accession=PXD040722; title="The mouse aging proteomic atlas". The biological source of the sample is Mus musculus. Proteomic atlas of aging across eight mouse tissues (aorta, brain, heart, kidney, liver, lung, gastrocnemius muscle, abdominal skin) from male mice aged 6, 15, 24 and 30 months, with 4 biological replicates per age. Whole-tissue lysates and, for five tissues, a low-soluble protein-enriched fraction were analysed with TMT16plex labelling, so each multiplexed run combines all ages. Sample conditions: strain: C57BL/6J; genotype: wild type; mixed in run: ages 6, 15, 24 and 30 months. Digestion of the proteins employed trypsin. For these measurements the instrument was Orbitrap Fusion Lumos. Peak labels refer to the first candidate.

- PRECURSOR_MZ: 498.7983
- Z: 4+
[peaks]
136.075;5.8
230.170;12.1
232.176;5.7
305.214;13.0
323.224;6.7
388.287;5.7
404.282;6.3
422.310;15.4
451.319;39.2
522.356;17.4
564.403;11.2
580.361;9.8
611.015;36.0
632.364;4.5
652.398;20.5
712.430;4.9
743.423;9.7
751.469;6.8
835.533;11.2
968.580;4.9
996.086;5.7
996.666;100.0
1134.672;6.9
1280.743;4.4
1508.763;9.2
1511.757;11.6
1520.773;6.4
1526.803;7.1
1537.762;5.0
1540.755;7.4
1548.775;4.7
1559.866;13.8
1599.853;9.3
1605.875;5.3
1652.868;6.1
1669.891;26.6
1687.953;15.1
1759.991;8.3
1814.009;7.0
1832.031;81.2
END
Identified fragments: 451.319 -> y1 +K[+304.2071], 522.356 -> y2 +A, 712.430 -> y3 +W[+3.9949], 1280.743 -> b5, 1134.672 -> b4-NH3, 632.364 -> b5-NH3++, 305.214 -> cleaved tag
Plausible peptides:
* [+304.2071]-K[+304.2071]EREEW[+3.9949]AK[+304.2071], 0.40